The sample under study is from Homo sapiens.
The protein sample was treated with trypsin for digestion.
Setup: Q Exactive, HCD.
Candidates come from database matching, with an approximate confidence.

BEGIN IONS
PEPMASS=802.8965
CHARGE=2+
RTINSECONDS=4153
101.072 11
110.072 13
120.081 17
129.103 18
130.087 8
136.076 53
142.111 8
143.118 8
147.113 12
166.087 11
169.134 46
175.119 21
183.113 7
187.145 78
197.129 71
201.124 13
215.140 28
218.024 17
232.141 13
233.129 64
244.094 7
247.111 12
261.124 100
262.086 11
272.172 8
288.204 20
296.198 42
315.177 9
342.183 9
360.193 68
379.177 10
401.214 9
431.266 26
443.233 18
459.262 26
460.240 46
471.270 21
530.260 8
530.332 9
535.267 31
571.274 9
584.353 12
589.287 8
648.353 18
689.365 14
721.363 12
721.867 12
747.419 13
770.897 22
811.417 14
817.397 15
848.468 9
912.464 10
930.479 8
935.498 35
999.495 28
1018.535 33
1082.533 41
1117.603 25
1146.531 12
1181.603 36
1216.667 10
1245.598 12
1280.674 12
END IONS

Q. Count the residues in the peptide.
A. 14 residues long.

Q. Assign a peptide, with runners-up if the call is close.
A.
#1 YPVVM[Oxidation]STYLGVM[Oxidation]GR	high

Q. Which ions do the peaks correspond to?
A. 136.076 is immonium Y; 175.119 is y1; 232.141 is y2; 233.129 is a2; 261.124 is b2; 296.198 is internal-PVV; 315.177 is y3-CH4SO; 342.183 is b3-H2O; 360.193 is b3; 379.177 is y3; 431.266 is a4; 443.233 is internal-PVVM[Oxidation]; 459.262 is b4; 471.270 is y5-CH4SO; 535.267 is y5; 584.353 is y6-CH4SO; 648.353 is y6; 689.365 is y13-CH4SO^2; 721.363 is y13^2; 721.867 is y13^2 isotope; 747.419 is y7-CH4SO; 770.897 is precursor-CH4SO^2; 811.417 is y7; 848.468 is y8-CH4SO; 912.464 is y8; 935.498 is y9-CH4SO; 999.495 is y9; 1082.533 is y10-CH4SO; 1146.531 is y10; 1181.603 is y11-CH4SO; 1245.598 is y11; 1280.674 is y12-CH4SO

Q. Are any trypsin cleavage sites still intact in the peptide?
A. There are none.

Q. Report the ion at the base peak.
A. The signal at m/z 261.124 is annotated b2: the first 2 residues (YP), charge 1+.

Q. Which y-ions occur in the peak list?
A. y1, y2, y3, y5, y6, y7, y8, y9, y10, y11 and y13.

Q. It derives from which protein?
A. Importin-11 (IPO11, Q9UI26), residues 784 to 797.